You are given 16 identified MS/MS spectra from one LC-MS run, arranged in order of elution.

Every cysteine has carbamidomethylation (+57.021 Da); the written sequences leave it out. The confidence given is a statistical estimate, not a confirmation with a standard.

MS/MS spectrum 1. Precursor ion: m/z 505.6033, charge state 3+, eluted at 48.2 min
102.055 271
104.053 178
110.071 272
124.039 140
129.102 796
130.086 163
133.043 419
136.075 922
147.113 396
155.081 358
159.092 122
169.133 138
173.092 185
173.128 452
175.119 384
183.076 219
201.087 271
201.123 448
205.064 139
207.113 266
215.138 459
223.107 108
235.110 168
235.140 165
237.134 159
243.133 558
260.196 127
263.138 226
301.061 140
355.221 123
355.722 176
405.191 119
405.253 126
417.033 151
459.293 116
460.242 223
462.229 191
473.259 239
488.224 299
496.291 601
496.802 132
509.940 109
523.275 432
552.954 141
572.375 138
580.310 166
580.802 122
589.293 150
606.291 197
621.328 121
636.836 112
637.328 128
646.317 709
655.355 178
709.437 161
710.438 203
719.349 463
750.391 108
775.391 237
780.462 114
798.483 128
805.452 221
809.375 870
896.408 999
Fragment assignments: E immonium 102.06, M immonium 104.05, y1+ 175.12, a2+ 215.14, b2+ 243.13, y9++ 523.28, y11++ 636.84, y6-CH4SO+ 655.36, y6+ 719.35
Suggested sequence: LEINPTKPM[Oxidation]ATQR (prob. 90%)

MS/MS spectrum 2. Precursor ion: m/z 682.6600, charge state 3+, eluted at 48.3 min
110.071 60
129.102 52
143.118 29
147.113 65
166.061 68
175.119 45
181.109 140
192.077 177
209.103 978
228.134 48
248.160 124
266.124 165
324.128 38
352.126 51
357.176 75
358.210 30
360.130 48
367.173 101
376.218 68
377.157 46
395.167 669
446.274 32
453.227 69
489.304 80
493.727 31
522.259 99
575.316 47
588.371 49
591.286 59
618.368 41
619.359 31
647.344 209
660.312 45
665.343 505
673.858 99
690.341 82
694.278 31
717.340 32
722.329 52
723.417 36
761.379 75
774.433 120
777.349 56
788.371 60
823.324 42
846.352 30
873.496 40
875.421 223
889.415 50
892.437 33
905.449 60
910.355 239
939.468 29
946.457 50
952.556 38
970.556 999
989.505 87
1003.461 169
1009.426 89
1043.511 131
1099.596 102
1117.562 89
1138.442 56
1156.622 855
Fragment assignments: y1+ 175.12, y4+ 446.27, b9-NH3++ 493.73, y10++ 522.26, y5+ 575.32, b5+ 660.31, y6+ 690.34, b6+ 717.34, y7+ 761.38, b7+ 788.37, y8+ 875.42, b8+ 889.42, b9-CH4SO+ 939.47, y9+ 946.46, b9+ 1003.46, y10+ 1043.51
Suggested sequence: NREIM[Oxidation]GATNPANADEGTIR (prob. 90%)
Apparently also in the isolation window: AHGEPVGEVLQTK/2 at m/z 682.86, with y1+ 147.11, b2+ 209.10, y2+ 248.16, b3+ 266.12, y3+ 376.22, b4+ 395.17, y4+ 489.30, y5+ 588.37, b6+ 591.29, y7+ 774.43, b8+ 777.35, y9+ 970.56, b10+ 989.51, y10+ 1099.60, b11+ 1117.56, y11+ 1156.62

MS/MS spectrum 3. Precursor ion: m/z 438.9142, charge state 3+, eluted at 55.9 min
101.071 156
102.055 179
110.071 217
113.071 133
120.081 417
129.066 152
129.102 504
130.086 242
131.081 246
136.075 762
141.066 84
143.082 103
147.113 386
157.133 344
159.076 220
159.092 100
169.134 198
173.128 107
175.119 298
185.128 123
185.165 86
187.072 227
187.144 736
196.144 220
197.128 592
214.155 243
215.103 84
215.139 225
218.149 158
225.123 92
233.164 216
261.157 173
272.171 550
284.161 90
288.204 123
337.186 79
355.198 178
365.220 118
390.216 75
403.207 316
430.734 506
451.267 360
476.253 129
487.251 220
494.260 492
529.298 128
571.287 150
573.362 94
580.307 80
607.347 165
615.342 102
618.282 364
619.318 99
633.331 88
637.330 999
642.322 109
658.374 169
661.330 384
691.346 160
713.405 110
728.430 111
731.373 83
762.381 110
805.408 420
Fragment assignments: E immonium 102.06, y1-H2O+ 129.10, y1-NH3+ 130.09, y2++ 131.08, b2-H2O+ 141.07, y1+ 147.11, b2+ 159.08, y2+ 261.16, y4+ 487.25, y9++ 529.30, y5+ 615.34, y6+ 728.43
Suggested sequence: GTVDTLLKPENK (prob. 90%)

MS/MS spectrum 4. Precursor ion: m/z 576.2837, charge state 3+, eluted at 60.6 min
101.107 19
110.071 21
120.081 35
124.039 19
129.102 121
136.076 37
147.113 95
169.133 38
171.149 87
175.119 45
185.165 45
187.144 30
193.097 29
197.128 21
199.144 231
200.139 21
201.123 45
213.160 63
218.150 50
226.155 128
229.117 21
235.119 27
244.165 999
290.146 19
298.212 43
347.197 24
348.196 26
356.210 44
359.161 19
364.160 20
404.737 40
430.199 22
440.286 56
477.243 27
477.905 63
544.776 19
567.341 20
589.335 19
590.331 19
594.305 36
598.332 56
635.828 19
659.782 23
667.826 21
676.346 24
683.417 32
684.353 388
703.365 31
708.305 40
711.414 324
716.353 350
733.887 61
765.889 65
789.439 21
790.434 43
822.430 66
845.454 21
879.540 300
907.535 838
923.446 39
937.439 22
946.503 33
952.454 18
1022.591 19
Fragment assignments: H immonium 110.07, F immonium 120.08, Y immonium 136.08, y1+ 175.12, a2+ 185.17, b2+ 213.16, y2+ 290.15, y12++ 659.78, y13++ 708.31
Suggested sequence: IVVPHFTGGHYGGDDR (prob. 90%)

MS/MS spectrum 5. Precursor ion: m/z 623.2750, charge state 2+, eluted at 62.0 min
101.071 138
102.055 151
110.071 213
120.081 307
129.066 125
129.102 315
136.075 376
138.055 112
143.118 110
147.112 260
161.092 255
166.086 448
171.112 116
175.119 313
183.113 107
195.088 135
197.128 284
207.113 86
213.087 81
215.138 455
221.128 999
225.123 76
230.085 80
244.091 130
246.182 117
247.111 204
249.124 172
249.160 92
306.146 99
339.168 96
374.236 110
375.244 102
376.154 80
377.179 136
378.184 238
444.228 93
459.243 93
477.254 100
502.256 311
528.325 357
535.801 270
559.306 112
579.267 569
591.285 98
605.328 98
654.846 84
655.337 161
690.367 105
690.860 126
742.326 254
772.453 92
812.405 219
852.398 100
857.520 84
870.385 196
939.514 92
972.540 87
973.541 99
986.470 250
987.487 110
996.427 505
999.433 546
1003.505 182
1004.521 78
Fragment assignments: Q immonium 101.07, E immonium 102.06, F immonium 120.08, Y immonium 136.08, y1+ 175.12, b2-CH4SO+ 183.11, b2+ 247.11, b3+ 376.15, y4+ 579.27, y5+ 742.33, y6+ 870.39, y7+ 999.43
Suggested sequence: VM[Oxidation]EQYPFCR (prob. 99%)

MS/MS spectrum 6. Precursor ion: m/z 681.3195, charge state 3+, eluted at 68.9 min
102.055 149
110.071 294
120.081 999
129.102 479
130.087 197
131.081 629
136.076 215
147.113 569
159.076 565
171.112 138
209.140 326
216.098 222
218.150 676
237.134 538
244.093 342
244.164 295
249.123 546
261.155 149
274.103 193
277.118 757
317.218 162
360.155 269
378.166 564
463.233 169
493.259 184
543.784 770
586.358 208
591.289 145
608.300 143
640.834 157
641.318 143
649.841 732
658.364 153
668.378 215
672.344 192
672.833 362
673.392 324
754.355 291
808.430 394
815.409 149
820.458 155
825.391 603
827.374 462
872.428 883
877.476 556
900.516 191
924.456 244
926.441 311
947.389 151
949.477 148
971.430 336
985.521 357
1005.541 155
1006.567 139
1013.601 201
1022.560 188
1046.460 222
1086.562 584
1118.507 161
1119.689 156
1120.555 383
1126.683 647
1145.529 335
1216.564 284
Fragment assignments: H immonium 110.07, F immonium 120.08, y1-H2O+ 129.10, y1-NH3+ 130.09, y2++ 131.08, Y immonium 136.08, y1+ 147.11, b2+ 159.08, y2+ 261.16, y4+ 463.23, y5+ 591.29, y6+ 754.36, y7+ 825.39, y8+ 924.46, b10+ 971.43, b11+ 1118.51
Suggested sequence: SAAGFAHSNQFVAYQAMNK (prob. 99%)
Apparently also in the isolation window: HVIIGSNSVVLPK/2 at m/z 681.91, with b2+ 237.13, y2+ 244.16, b8+ 808.43, y9+ 900.52, b10+ 1006.57, y10+ 1013.60, y11+ 1126.68

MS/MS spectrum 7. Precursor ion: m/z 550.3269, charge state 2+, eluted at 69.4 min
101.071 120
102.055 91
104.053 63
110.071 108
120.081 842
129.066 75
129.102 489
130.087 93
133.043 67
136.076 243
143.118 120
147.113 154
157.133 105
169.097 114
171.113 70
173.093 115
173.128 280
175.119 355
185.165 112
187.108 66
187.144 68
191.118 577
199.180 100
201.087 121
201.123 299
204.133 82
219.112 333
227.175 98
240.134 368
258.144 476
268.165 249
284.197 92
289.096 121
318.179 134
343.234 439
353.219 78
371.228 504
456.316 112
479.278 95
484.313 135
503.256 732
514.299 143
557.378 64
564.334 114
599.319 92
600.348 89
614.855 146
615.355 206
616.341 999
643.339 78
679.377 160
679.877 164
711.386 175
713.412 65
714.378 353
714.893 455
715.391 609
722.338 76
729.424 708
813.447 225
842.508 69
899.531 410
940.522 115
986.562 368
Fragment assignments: Q immonium 101.07, y1-H2O+ 129.10, y1-NH3+ 130.09, int. GL-CO 143.12, y1+ 147.11, int. GL 171.11, a2+ 173.13, y2-NH3+ 187.11, int. LI-CO 199.18, b2+ 201.12, y2+ 204.13, int. LI 227.18, b3-H2O+ 240.13, b3+ 258.14, int. GLI 284.20, y3+ 318.18, a4+ 343.23, b4-H2O+ 353.22, b4+ 371.23, a5+ 456.32, b5+ 484.31, y5+ 503.26, y6-NH3+ 599.32, y6+ 616.34, y7+ 729.42, y8+ 842.51, y9+ 899.53, y10+ 986.56
Suggested sequence: LSGLIIGQNGK (prob. 99%)

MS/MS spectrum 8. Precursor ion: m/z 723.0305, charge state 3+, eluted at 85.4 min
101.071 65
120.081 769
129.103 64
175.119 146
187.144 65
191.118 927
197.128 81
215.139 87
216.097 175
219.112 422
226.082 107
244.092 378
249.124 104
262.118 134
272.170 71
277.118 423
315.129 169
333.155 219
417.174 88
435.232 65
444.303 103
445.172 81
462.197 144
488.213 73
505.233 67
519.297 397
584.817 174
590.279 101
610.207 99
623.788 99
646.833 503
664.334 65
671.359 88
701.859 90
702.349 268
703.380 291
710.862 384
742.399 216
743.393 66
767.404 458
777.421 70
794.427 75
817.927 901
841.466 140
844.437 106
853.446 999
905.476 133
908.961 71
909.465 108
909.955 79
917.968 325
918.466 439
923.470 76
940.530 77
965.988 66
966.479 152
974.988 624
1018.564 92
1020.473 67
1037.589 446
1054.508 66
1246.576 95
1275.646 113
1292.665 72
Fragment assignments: Q immonium 101.07, F immonium 120.08, y1+ 175.12, int. TI-CO 187.14, a2+ 191.12, int. TI-H2O 197.13, int. TI 215.14, int. NE-CO 216.10, b2+ 219.11, int. NE-H2O 226.08, int. NE 244.09, int. FN 262.12, int. NEA 315.13, b3+ 333.16, y3+ 444.30, b4-NH3+ 445.17, b4+ 462.20, int. PYTLD 590.28, y11++ 646.83, y12-H2O++ 701.86, y12-NH3++ 702.35, y6+ 703.38, y12++ 710.86, y13++ 767.40, y14++ 817.93, y15-H2O++ 844.44, y15++ 853.45, y16-H2O++ 908.96, y16-H2O++ isotope 909.47, y16++ 917.97, y16++ isotope 918.47, y17-H2O++ 965.99, y17-NH3++ 966.48, y17++ 974.99, y11+ 1292.67
Suggested sequence: AFNEATIQPYTLDSGDRLR (prob. 99%)

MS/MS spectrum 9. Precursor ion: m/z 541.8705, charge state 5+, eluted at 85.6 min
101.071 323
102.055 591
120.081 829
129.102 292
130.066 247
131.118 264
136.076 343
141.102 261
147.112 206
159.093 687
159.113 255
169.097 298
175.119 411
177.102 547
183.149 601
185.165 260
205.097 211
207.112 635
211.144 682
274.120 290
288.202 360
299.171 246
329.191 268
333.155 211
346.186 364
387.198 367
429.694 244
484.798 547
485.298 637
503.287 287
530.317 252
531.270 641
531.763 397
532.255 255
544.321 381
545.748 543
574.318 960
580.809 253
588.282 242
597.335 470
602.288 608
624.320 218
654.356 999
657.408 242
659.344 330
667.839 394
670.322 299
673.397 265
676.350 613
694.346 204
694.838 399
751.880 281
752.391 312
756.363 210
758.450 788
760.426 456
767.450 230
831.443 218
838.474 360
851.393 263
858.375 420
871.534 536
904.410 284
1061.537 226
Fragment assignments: Q immonium 101.07, E immonium 102.06, W immonium 159.09, y1+ 175.12, y8++ 531.27, b9++ 545.75, y9++ 580.81, b10++ 602.29, y10++ 624.32, y11++ 667.84, y12-H2O++ 694.35, y12-NH3++ 694.84, y13++ 751.88, y6+ 831.44, b8+ 904.41, y8+ 1061.54
Suggested sequence: CAEAVVHHWIPASSVTEDWVQKR (prob. 90%)
Apparently also in the isolation window: LPITILQQR/2 at m/z 541.34, with b2+ 211.14, y4+ 544.32, y5+ 657.41, y6+ 758.45, y7+ 871.53

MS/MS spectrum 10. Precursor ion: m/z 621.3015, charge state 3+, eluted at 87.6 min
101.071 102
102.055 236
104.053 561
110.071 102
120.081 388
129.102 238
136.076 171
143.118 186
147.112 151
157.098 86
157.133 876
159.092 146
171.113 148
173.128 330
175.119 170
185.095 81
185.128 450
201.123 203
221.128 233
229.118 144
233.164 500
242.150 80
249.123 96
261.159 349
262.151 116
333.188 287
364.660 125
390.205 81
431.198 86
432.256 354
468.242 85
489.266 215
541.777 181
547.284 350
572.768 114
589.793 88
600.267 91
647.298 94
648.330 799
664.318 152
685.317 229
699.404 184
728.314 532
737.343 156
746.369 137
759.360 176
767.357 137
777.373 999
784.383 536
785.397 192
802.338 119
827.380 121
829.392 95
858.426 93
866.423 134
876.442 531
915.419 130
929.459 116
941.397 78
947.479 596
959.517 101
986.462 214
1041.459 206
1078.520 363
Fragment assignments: E immonium 102.06, M immonium 104.05, int. AV-CO 143.12, a2+ 157.13, int. AV 171.11, y1+ 175.12, b2+ 185.13, int. VE-CO 201.12, int. VE 229.12, int. IAG 242.15, y2+ 262.15, y3+ 333.19, int. MAVE 431.20, y4+ 432.26, y5+ 547.28, y6+ 648.33, b7+ 685.32, y7-H2O+ 759.36, b8-NH3+ 767.36, y7+ 777.37, b8+ 784.38, y8-H2O+ 858.43, y8+ 876.44, b9+ 915.42, y9+ 947.48, b10+ 986.46, y10+ 1078.52
Suggested sequence: AIAGEENVMAVETDVASR (prob. 99%)

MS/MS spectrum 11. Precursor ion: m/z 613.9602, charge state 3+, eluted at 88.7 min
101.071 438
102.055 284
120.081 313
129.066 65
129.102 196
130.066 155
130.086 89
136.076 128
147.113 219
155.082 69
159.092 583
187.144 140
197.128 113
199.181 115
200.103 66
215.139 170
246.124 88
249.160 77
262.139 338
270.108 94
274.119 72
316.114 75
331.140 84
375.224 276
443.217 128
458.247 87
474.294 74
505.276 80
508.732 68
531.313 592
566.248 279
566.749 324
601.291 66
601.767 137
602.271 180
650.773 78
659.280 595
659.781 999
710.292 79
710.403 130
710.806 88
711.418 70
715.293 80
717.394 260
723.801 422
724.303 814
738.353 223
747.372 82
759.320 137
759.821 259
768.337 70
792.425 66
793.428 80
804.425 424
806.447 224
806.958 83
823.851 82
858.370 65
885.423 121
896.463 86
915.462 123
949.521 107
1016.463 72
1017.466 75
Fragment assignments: a1+ 102.06, F immonium 120.08, y1-H2O+ 129.10, y1-NH3+ 130.09, Y immonium 136.08, y1+ 147.11, a2+ 215.14, y8++ 505.28, y5+ 710.40, y7+ 896.46
Suggested sequence: ELDDADATLADPFYRK (prob. 90%)
Apparently also in the isolation window: TLDRDHFMDADEAQSWGVIDK/4 at m/z 613.03, with y2+ 262.14, y3+ 375.22, y4+ 474.29, y5+ 531.31, b5+ 601.29, y6+ 717.39, b6+ 738.35, y7+ 804.43, b7+ 885.42, b8+ 1016.46

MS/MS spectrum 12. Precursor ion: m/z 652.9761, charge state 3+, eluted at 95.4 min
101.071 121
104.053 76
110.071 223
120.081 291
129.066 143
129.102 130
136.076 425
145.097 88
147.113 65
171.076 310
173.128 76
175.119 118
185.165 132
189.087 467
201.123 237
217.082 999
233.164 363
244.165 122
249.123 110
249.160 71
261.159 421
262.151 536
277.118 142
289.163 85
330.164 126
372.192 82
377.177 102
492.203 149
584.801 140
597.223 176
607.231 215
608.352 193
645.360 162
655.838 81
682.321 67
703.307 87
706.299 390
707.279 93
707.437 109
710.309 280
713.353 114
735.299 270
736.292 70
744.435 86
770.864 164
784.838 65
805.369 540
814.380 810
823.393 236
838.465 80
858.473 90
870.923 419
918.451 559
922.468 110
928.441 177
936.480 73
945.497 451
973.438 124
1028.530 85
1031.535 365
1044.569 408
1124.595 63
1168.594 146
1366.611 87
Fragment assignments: H immonium 110.07, int. IS-CO 173.13, y1+ 175.12, a2+ 189.09, int. IS 201.12, b2+ 217.08, y2+ 262.15, b3+ 330.16, y3+ 377.18, y4+ 492.20, y10++ 584.80, y5+ 607.23, y12++ 655.84, y6+ 706.30, y13++ 713.35, y14++ 770.86, y7+ 805.37, y15++ 814.38, y16++ 870.92, y8+ 918.45, y17++ 928.44, y9+ 1031.54, y10+ 1168.59
Suggested sequence: TDISDDAAHLLVVDDDSR (prob. 99%)

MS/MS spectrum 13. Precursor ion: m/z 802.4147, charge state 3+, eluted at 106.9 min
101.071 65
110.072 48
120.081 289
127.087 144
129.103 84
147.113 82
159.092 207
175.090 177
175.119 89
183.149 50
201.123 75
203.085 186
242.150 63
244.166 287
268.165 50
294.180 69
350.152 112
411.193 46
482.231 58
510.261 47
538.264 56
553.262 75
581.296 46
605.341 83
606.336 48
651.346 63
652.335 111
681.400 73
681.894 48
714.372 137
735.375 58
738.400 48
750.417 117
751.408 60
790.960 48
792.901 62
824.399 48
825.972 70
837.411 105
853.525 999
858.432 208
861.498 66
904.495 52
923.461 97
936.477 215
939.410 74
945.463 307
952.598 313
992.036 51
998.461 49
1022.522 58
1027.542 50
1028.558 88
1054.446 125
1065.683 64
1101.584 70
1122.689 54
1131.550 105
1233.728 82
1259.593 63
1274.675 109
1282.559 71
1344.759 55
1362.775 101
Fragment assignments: H immonium 110.07, W immonium 159.09, y1+ 175.12, int. LGA 242.15, int. PLG 268.17, y6+ 714.37, y14++ 735.38, b8+ 837.41, y8+ 858.43, b9+ 936.48, y9+ 945.46, y10+ 1131.55, y12+ 1259.59, b13+ 1274.68
Suggested sequence: TIHLGADEVPLGAWSGSPEALER (prob. 90%)
Apparently also in the isolation window: VIQGPGENAGVVDIDDGDCVVFK/3 at m/z 801.72, with y1+ 147.11, y2+ 294.18, y7+ 824.40, b10+ 923.46, b11+ 1022.52, y9+ 1054.45, y11+ 1282.56

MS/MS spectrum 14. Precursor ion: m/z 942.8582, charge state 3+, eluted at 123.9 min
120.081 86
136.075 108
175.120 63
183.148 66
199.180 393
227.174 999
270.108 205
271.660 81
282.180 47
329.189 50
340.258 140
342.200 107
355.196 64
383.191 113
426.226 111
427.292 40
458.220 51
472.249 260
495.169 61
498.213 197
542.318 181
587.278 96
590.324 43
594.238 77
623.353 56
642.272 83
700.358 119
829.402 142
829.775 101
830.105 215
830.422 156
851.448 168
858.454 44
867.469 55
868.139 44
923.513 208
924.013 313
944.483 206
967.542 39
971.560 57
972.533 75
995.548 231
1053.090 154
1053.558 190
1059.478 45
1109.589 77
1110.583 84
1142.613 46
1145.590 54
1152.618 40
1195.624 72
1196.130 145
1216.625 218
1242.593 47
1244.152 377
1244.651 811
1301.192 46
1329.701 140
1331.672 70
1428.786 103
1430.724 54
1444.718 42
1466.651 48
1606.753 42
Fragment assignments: F immonium 120.08, y1+ 175.12, a2+ 199.18, b2+ 227.17, int. PGD 270.11, y5++ 271.66, int. PAL 282.18, y3+ 329.19, b3+ 340.26, int. LPGD 383.19, y8++ 426.23, y5+ 542.32, y12++ 623.35, y8+ 851.45, y18++ 923.51, y18++ isotope 924.01, y20++ 995.55, y22++ 1109.59, y24++ 1195.62, y24++ isotope 1196.13, y25++ 1244.15, y25++ isotope 1244.65
Suggested sequence: LLLPGDLDGSPALTFAPLALPPDGRPGR (prob. 90%)

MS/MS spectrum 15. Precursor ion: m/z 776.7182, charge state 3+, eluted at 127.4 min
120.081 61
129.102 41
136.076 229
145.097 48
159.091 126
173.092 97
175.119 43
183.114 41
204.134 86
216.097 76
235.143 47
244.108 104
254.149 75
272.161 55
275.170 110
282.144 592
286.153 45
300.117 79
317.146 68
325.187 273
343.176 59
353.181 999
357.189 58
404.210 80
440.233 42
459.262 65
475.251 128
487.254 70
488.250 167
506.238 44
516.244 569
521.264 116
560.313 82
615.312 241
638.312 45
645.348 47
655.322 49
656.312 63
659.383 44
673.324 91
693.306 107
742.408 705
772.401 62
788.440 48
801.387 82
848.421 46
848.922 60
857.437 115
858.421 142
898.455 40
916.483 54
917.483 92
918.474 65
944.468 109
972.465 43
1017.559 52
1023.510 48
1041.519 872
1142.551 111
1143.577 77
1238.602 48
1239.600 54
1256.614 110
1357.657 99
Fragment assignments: y1-H2O+ 129.10, Y immonium 136.08, W immonium 159.09, a2+ 183.11, y2+ 204.13, int. TN 216.10, int. WG 244.11, a3+ 254.15, int. GLT 272.16, y3+ 275.17, b3+ 282.14, int. VW 286.15, int. PSD 300.12, int. TNT 317.15, a4+ 325.19, int. VWG 343.18, b4+ 353.18, int. WGL 357.19, y4+ 404.21, y5+ 475.25, a5+ 488.25, int. YVWG 506.24, b5+ 516.24, y11++ 521.26, b6+ 615.31, y8+ 742.41, b7+ 801.39, y17-H2O++ 848.42, y17-H2O++ isotope 848.92, y9+ 857.44, y10+ 944.47, y11-H2O+ 1023.51, y11+ 1041.52, y13-H2O+ 1238.60, y13-H2O+ isotope 1239.60, y13+ 1256.61, y14+ 1357.66
Suggested sequence: [Gln->pyro-Glu]-QVAAYVWGLTNTPSDPGLAEAGK (prob. 99%)

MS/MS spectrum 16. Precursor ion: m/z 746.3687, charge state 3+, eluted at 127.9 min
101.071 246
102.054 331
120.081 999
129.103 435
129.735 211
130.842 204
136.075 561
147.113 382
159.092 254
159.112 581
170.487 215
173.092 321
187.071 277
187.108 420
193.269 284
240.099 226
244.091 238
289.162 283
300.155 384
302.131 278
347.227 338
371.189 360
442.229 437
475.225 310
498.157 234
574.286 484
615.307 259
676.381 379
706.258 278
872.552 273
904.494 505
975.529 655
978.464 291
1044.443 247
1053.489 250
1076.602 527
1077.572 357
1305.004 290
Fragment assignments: Q immonium 101.07, E immonium 102.05, y1-H2O+ 129.10, y1+ 147.11, a2+ 159.11, b2+ 187.11, int. AEV 300.16, b3+ 302.13, y3+ 347.23, y6+ 676.38, b7+ 706.26, y8+ 904.49, y9+ 975.53, b10-H2O+ 1044.44, y10+ 1076.60
Suggested sequence: SVDGM[Oxidation]AEIDQVTAEVESILSK (prob. 90%)

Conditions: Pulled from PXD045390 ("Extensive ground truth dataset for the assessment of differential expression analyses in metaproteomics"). Protein digestion was performed with trypsin. For these measurements the instrument was Orbitrap Exploris 480 and fragmentation was done by HCD.